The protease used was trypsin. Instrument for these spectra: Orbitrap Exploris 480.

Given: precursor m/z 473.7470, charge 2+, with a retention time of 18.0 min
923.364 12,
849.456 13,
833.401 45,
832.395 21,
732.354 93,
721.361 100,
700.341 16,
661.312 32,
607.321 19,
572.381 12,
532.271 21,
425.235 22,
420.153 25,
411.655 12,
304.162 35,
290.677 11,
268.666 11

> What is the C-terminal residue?
R, arginine.

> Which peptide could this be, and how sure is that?
LTAELDER - almost certain

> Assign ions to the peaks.
304.162 -> y2, 532.271 -> y4, 661.312 -> y5, 732.354 -> y6, 833.401 -> y7